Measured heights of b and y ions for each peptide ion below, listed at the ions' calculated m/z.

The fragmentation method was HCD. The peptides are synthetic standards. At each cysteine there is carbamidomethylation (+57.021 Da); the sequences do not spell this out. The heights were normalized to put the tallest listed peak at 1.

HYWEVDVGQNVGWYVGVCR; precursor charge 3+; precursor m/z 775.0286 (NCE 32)
175.119 : 0.19 (y1) | 301.130 : 0.19 (b2) | 434.218 : 0.07 (y3) | 491.239 : 0.45 (y4) | 590.308 : 0.28 (y5)
616.251 : 0.08 (b4) | 715.320 : 0.08 (b5) | 753.371 : 0.49 (y6) | 830.347 : 0.41 (b6) | 929.415 : 0.22 (b7)
939.451 : 0.12 (y7) | 996.472 : 1.00 (y8) | 1114.495 : 0.08 (b9)

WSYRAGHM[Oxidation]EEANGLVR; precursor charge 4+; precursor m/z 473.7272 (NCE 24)
175.119 : 0.21 (y1) | 194.139 : 0.04 (y3²⁺) | 222.650 : 0.03 (y4²⁺) | 274.119 : 0.04 (b2) | 274.187 : 1.00 (y2)
279.672 : 0.09 (y5²⁺) | 387.271 : 0.21 (y3) | 421.845 : 0.21 (b10³⁺) | 444.233 : 0.03 (y8²⁺) | 444.293 : 0.78 (y4)
445.524 : 0.11 (b11³⁺) | 483.539 : 0.08 (b12³⁺) | 502.546 : 0.07 (b13³⁺) | 503.222 : 0.11 (b8²⁺) | 540.263 : 0.08 (y14³⁺)
558.336 : 0.40 (y5) | 567.743 : 0.05 (b9²⁺) | 569.274 : 0.43 (y15³⁺) | 629.373 : 0.15 (y6) | 632.264 : 0.53 (b10²⁺)
664.320 : 0.05 (b5) | 667.783 : 0.59 (b11²⁺) | 724.804 : 0.12 (b12²⁺) | 753.315 : 0.45 (b13²⁺)

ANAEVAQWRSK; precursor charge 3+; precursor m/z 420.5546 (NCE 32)
147.113 : 0.05 (y1) | 186.087 : 0.48 (b2) | 234.145 : 0.06 (y2) | 257.124 : 0.05 (b3) | 288.666 : 0.02 (y4²⁺)
352.696 : 0.11 (y5²⁺) | 386.167 : 0.01 (b4) | 388.214 : 0.45 (y6²⁺) | 390.246 : 0.15 (y3) | 437.748 : 0.46 (y7²⁺)
502.270 : 0.13 (y8²⁺) | 537.788 : 0.22 (y9²⁺) | 576.325 : 0.61 (y4) | 594.810 : 0.06 (y10²⁺) | 704.384 : 0.60 (y5)
775.421 : 1.00 (y6) | 874.489 : 0.35 (y7) | 1003.532 : 0.08 (y8)

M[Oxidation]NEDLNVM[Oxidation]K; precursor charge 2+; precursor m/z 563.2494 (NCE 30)
147.113 : 0.88 (y1) | 262.086 : 0.78 (b2) | 294.148 : 0.91 (y2) | 391.128 : 0.37 (b3) | 393.217 : 0.38 (y3)
506.155 : 0.19 (b4) | 507.260 : 0.85 (y4) | 620.344 : 0.51 (y5) | 735.371 : 1.00 (y6) | 832.351 : 0.17 (b7)
864.413 : 0.87 (y7) | 978.456 : 0.31 (y8)

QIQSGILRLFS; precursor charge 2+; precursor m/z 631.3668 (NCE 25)
106.050 : 0.03 (y1) | 242.150 : 0.52 (b2) | 253.118 : 0.28 (y2) | 366.202 : 0.04 (y3) | 370.208 : 0.19 (b3)
446.766 : 0.01 (y8²⁺) | 448.769 : 0.06 (b8²⁺) | 457.241 : 0.06 (b4) | 505.311 : 0.18 (b9²⁺) | 510.795 : 0.16 (y9²⁺)
514.262 : 0.03 (b5) | 522.303 : 0.37 (y4) | 567.338 : 0.03 (y10²⁺) | 578.846 : 0.16 (b10²⁺) | 627.346 : 0.05 (b6)
635.388 : 0.62 (y5) | 740.430 : 0.02 (b7) | 748.472 : 0.17 (y6) | 805.493 : 0.50 (y7) | 892.525 : 0.93 (y8)
896.531 : 0.06 (b8) | 1009.615 : 0.09 (b9) | 1020.584 : 1.00 (y9) | 1133.668 : 0.04 (y10)

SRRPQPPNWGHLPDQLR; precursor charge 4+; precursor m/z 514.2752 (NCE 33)
175.119 : 0.12 (y1) | 249.151 : 0.02 (b4²⁺) | 288.203 : 0.02 (y2) | 314.674 : 0.17 (y5²⁺) | 371.216 : 0.02 (y6²⁺)
400.242 : 0.02 (b3) | 410.233 : 0.02 (b7²⁺) | 416.262 : 0.15 (y3) | 438.559 : 0.21 (b11³⁺) | 439.746 : 0.02 (y7²⁺)
467.254 : 0.13 (b8²⁺) | 468.257 : 0.02 (y8²⁺) | 476.253 : 0.05 (b12³⁺) | 508.604 : 0.02 (b13³⁺) | 531.289 : 0.07 (y4)
546.946 : 0.02 (b14³⁺) | 552.286 : 0.02 (y14³⁺) | 560.294 : 0.04 (b9²⁺) | 561.296 : 0.02 (y9²⁺) | 588.805 : 1.00 (b10²⁺)
625.353 : 0.02 (b5) | 628.341 : 0.98 (y5) | 657.334 : 0.39 (b11²⁺) | 666.844 : 0.02 (y11²⁺) | 713.876 : 0.06 (b12²⁺)
715.370 : 0.05 (y12²⁺) | 741.425 : 0.11 (y6) | 762.403 : 0.07 (b13²⁺) | 819.458 : 0.02 (b7) | 878.484 : 0.02 (y7)
1176.602 : 0.02 (b10)

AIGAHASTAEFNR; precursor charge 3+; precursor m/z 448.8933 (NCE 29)
175.119 : 0.09 (y1) | 185.128 : 0.21 (b2) | 218.619 : 0.02 (y3²⁺) | 225.627 : 0.01 (b5²⁺) | 242.150 : 0.01 (b3)
261.145 : 0.01 (b6²⁺) | 283.140 : 0.01 (y4²⁺) | 289.162 : 0.09 (y2) | 304.661 : 0.01 (b7²⁺) | 318.659 : 0.01 (y5²⁺)
355.185 : 0.01 (b8²⁺) | 369.182 : 0.01 (y6²⁺) | 436.230 : 0.31 (y3) | 450.246 : 0.03 (b5) | 455.225 : 0.01 (b10²⁺)
516.747 : 0.48 (y9²⁺) | 521.283 : 0.03 (b6) | 552.265 : 0.05 (y10²⁺) | 565.273 : 0.26 (y4) | 580.776 : 1.00 (y11²⁺)
585.781 : 0.01 (b12²⁺) | 608.315 : 0.02 (b7) | 636.310 : 0.14 (y5) | 637.318 : 0.16 (y12²⁺) | 709.363 : 0.04 (b8)
737.358 : 0.09 (y6) | 780.400 : 0.03 (b9) | 824.390 : 0.29 (y7) | 895.427 : 0.27 (y8) | 909.442 : 0.01 (b10)
1032.486 : 0.01 (y9)

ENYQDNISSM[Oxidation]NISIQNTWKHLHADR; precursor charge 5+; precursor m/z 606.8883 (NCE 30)
175.119 : 0.43 (y1) | 181.095 : 0.09 (y3²⁺) | 244.093 : 0.27 (b2) | 249.625 : 0.07 (y4²⁺) | 290.146 : 0.06 (y2)
361.183 : 0.08 (y3) | 374.696 : 0.12 (y6²⁺) | 407.156 : 0.14 (b3) | 469.241 : 0.11 (y11³⁺) | 498.242 : 0.32 (y4)
531.783 : 0.07 (y8²⁺) | 535.946 : 0.21 (y13³⁺) | 582.307 : 0.10 (y9²⁺) | 611.326 : 0.24 (y5) | 639.329 : 0.30 (y10²⁺)
703.358 : 0.33 (y11²⁺) | 748.385 : 0.35 (y6) | 759.900 : 0.27 (y12²⁺) | 764.285 : 0.18 (b6) | 803.416 : 1.00 (y13²⁺)
859.958 : 0.16 (y14²⁺) | 876.480 : 0.25 (y7) | 916.979 : 0.16 (y15²⁺)

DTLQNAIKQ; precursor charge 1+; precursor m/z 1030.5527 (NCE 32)
147.076 : 0.06 (y1) | 217.082 : 0.07 (b2) | 275.171 : 0.43 (y2) | 330.166 : 0.08 (b3) | 388.255 : 0.13 (y3)
458.225 : 0.15 (b4) | 459.293 : 0.11 (y4) | 572.267 : 0.22 (b5) | 573.336 : 0.14 (y5) | 643.305 : 1.00 (b6)
701.394 : 0.07 (y6) | 756.389 : 0.10 (b7) | 814.478 : 0.02 (y7) | 915.526 : 0.04 (y8)

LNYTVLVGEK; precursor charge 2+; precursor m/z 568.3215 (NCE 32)
147.113 : 0.12 (y1) | 228.134 : 1.00 (b2) | 276.155 : 0.06 (y2) | 333.177 : 0.58 (y3) | 391.198 : 0.09 (b3)
432.245 : 0.45 (y4) | 454.758 : 0.01 (y8²⁺) | 492.245 : 0.02 (b4) | 545.329 : 0.54 (y5) | 591.314 : 0.04 (b5)
644.398 : 0.68 (y6) | 704.398 : 0.01 (b6) | 745.445 : 0.70 (y7) | 908.509 : 0.88 (y8) | 1022.552 : 0.29 (y9)

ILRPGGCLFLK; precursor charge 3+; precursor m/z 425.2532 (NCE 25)
147.113 : 0.05 (y1) | 192.142 : 0.01 (b3²⁺) | 204.136 : 0.01 (y3²⁺) | 227.175 : 0.02 (b2) | 240.668 : 0.01 (b4²⁺)
260.197 : 0.03 (y2) | 260.678 : 0.01 (y4²⁺) | 269.179 : 0.01 (b5²⁺) | 297.690 : 0.01 (b6²⁺) | 340.694 : 0.01 (y5²⁺)
369.204 : 0.01 (y6²⁺) | 377.705 : 0.02 (b7²⁺) | 383.277 : 0.01 (b3) | 407.265 : 0.03 (y3) | 434.247 : 0.01 (b8²⁺)
446.241 : 0.02 (y8²⁺) | 507.781 : 0.01 (b9²⁺) | 520.349 : 0.03 (y4) | 524.292 : 0.34 (y9²⁺) | 537.351 : 0.01 (b5)
564.323 : 0.01 (b10²⁺) | 580.834 : 1.00 (y10²⁺) | 594.372 : 0.01 (b6) | 680.380 : 0.01 (y5) | 737.401 : 0.01 (y6)
754.403 : 0.02 (b7) | 794.423 : 0.01 (y7) | 867.487 : 0.01 (b8) | 891.476 : 0.02 (y8) | 1014.555 : 0.02 (b9)

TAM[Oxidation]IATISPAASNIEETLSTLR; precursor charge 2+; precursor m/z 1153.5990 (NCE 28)
173.092 : 0.01 (b2) | 175.119 : 0.04 (y1) | 288.203 : 0.03 (y2) | 320.127 : 0.25 (b3) | 389.251 : 0.04 (y3)
433.212 : 0.19 (b4) | 504.249 : 0.25 (b5) | 589.367 : 0.03 (y5) | 605.296 : 0.20 (b6) | 690.414 : 0.07 (y6)
718.380 : 0.10 (b7) | 751.396 : 0.04 (y14²⁺) | 794.912 : 0.02 (y15²⁺) | 805.412 : 0.11 (b8) | 819.457 : 0.05 (y7)
948.500 : 0.06 (y8) | 973.502 : 0.01 (b10) | 1061.584 : 0.03 (y9) | 1175.627 : 0.05 (y10) | 1262.659 : 0.14 (y11)
1333.696 : 0.08 (y12) | 1358.698 : 0.01 (b14) | 1404.733 : 0.05 (y13) | 1501.786 : 0.94 (y14) | 1588.818 : 1.00 (y15)
1701.902 : 0.15 (y16) | 1802.949 : 0.14 (y17) | 1873.987 : 0.04 (y18)

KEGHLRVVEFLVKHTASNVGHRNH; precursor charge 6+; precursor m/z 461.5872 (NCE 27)
156.077 : 1.00 (y1) | 282.143 : 0.05 (y4²⁺) | 310.654 : 0.10 (y5²⁺) | 350.201 : 0.20 (b9³⁺) | 360.188 : 0.11 (y6²⁺)
364.848 : 0.09 (y10³⁺) | 399.224 : 0.06 (b10³⁺) | 410.534 : 0.34 (y11³⁺) | 410.743 : 0.06 (b7²⁺) | 417.210 : 0.10 (y7²⁺)
426.221 : 0.15 (y3) | 452.225 : 0.18 (b4) | 453.233 : 0.41 (y12³⁺) | 460.277 : 0.15 (b8²⁺) | 460.726 : 0.73 (y8²⁺)
486.255 : 0.68 (y13³⁺) | 496.244 : 0.30 (y9²⁺) | 523.950 : 0.44 (y14³⁺) | 524.799 : 0.77 (b9²⁺) | 546.768 : 0.35 (y10²⁺)
558.326 : 0.07 (b14³⁺) | 563.280 : 0.18 (y4) | 565.309 : 0.07 (b5) | 572.973 : 0.35 (y15³⁺) | 592.009 : 0.08 (b15³⁺)
598.333 : 0.69 (b10²⁺) | 615.298 : 0.33 (y11²⁺) | 620.301 : 0.19 (y5) | 654.875 : 0.18 (b11²⁺) | 679.345 : 0.09 (y12²⁺)
704.409 : 0.07 (b12²⁺)

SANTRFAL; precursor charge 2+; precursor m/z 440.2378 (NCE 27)
132.102 : 0.15 (y1) | 159.076 : 0.32 (b2) | 203.139 : 0.04 (y2) | 265.638 : 0.01 (b5²⁺) | 273.119 : 0.01 (b3)
339.172 : 0.01 (b6²⁺) | 350.207 : 0.01 (y3) | 361.203 : 0.03 (y6²⁺) | 374.167 : 0.01 (b4) | 374.690 : 0.01 (b7²⁺)
396.722 : 0.01 (y7²⁺) | 506.309 : 0.07 (y4) | 530.268 : 0.08 (b5) | 607.356 : 0.23 (y5) | 677.337 : 0.08 (b6)
721.399 : 1.00 (y6) | 748.374 : 0.16 (b7) | 792.436 : 0.08 (y7)